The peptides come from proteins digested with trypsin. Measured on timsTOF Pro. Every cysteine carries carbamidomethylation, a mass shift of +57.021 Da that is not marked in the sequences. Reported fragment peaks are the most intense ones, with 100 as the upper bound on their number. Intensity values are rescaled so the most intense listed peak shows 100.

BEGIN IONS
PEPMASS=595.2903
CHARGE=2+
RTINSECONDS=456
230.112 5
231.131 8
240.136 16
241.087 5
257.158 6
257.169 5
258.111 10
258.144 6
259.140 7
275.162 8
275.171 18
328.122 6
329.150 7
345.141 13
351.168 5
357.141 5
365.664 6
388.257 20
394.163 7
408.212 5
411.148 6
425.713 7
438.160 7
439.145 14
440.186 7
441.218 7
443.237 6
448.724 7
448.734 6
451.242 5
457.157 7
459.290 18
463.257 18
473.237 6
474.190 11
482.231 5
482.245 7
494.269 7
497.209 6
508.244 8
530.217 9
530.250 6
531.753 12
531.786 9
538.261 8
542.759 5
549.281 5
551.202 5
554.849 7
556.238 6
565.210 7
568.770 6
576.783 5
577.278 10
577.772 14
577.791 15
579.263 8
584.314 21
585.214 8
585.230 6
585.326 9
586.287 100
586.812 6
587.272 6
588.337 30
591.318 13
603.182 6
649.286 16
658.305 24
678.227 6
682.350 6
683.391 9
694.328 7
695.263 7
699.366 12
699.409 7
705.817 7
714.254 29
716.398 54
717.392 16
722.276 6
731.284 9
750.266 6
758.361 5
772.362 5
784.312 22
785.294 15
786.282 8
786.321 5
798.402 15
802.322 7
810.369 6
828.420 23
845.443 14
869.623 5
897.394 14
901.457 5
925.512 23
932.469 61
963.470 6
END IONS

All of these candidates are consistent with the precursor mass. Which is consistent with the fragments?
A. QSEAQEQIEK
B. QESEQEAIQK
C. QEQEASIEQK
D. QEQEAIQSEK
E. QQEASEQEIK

Answer: B (QESEQEAIQK). The counts of b and y ions that match are 2 for A, 12 for B, 3 for C, 2 for D and 0 for E.

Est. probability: 0.99
Peak annotations:
y2: 275.171
y3: 388.257
y4: 459.290
y5: 588.337
y6: 716.398
y7: 845.443
y8: 932.469
b2: 258.111
b3: 345.141
b4: 474.190
b6: 731.284
b7: 802.322
y2-NH3: 258.144
y6-NH3: 699.366
y7-NH3: 828.420
b4-NH3: 457.157
b5-NH3: 585.214
b6-NH3: 714.254
b7-H2O: 784.312
b7-NH3: 785.294
b8-H2O: 897.394
a2: 230.112
precursor-H2O++: 586.287